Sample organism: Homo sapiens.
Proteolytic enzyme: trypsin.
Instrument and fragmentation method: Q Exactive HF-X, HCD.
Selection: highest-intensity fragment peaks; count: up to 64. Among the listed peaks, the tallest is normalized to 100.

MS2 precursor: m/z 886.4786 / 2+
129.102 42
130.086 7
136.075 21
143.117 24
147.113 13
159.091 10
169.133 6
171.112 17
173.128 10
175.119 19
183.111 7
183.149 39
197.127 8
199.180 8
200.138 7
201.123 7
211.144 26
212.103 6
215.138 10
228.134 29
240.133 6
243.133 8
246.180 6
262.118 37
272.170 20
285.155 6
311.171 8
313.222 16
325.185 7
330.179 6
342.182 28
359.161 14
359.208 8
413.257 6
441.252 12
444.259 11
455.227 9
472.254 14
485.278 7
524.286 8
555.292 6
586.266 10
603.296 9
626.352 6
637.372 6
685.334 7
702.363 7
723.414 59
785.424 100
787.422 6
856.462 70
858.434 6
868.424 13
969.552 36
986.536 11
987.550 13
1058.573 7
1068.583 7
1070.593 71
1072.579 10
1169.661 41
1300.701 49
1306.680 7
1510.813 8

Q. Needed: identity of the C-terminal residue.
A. Arginine (R)

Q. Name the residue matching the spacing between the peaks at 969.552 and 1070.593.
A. The distance between the peaks is 101.041, which fits the residue mass of threonine (T), 101.048.

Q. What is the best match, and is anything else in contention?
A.
* FNPIMVTLAPNIQTGR (0.99)

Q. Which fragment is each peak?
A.
785.42 → y7
1070.59 → y10
856.46 → y8
1300.70 → y12
1169.66 → y11
183.15 → internal PI-CO
262.12 → b2
969.55 → y9
228.13 → internal NI
342.18 → internal PIM
211.14 → internal PI
175.12 → y1
472.25 → b4
441.25 → internal PIMV
444.26 → a4
215.14 → internal TL
586.27 → b5-NH3
173.13 → internal VT-CO
455.23 → b4-NH3
603.30 → b5
197.13 → internal TL-H2O
201.12 → internal VT
200.14 → internal NI-CO
702.36 → b6
183.11 → internal VT-H2O
325.19 → internal NPI
485.28 → y9++
685.33 → b6-NH3
212.10 → internal NP